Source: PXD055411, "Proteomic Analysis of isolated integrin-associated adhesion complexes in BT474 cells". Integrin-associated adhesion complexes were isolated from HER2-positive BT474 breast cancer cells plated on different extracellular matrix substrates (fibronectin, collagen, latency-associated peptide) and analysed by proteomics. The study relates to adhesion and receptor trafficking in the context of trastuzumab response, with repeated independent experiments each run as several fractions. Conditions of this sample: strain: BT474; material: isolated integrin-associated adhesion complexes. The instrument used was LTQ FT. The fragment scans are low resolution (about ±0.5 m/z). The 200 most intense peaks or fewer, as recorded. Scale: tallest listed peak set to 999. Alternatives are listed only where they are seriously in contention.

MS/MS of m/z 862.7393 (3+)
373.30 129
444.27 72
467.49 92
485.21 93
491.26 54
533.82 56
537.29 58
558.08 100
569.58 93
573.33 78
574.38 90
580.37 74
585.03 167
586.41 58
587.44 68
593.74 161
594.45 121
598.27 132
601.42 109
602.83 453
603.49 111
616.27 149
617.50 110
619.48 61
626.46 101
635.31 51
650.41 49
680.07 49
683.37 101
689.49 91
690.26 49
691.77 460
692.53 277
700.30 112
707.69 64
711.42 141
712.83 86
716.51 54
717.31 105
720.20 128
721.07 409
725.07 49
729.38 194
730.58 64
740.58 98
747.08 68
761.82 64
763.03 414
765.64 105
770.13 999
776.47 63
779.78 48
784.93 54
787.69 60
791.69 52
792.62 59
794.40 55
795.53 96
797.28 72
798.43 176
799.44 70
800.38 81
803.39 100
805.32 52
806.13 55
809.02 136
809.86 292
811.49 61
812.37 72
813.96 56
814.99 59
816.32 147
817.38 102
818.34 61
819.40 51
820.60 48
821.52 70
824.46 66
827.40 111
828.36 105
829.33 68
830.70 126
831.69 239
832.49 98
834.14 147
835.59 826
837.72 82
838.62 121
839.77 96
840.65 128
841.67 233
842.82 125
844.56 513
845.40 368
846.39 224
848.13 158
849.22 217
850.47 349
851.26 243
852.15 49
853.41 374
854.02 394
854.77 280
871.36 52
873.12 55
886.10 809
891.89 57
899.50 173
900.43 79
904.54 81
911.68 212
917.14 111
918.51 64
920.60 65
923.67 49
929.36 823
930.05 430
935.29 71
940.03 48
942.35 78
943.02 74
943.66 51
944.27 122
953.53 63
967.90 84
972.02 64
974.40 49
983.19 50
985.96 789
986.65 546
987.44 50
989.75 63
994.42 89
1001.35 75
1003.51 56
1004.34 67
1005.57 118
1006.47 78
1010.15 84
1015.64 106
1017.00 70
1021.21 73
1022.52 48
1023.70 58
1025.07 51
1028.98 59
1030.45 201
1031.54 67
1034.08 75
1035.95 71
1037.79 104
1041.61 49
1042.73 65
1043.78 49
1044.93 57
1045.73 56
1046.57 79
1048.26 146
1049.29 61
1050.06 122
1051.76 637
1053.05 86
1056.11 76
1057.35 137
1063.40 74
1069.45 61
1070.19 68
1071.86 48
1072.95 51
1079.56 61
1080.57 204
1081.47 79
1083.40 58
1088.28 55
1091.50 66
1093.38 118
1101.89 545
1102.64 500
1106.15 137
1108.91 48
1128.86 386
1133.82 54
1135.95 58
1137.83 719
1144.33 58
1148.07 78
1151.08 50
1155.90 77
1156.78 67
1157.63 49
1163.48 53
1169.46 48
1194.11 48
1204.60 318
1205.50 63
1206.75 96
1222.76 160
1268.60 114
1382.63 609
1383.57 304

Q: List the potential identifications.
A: AAGLATMISTMRPDIDNM[+15.9949]DEYVR
P(correct): 0.98
Could also be: nothing close

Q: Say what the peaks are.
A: 485.21 b6+ | 598.27 b7-H2O+ | 602.83 b12++ | 616.27 b7+ | 691.77 y11++ | 711.42 b8-H2O+ | 729.38 b8+ | 765.64 b15++ | 770.13 y12++ | 798.43 b9-H2O+ | 799.44 b9-H2O+ iso1 | 816.32 b9+ | 835.59 y13++ | 886.10 y14++ | 899.50 b10-H2O+ | 900.43 b10-H2O+ iso1 | 929.36 y15++ | 942.35 y7+ | 985.96 y16++ | 1051.76 y17++ | 1057.35 y8+ | 1101.89 y18++ | 1137.83 y19++ | 1204.60 b12+ | 1205.50 b12+ iso1 | 1206.75 b22++ | 1222.76 y21++ | 1382.63 y11+ | 1383.57 y11+ iso1

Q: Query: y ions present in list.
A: y7, y8, y11, y12, y13, y14, y15, y16, y17, y18, y19 and y21.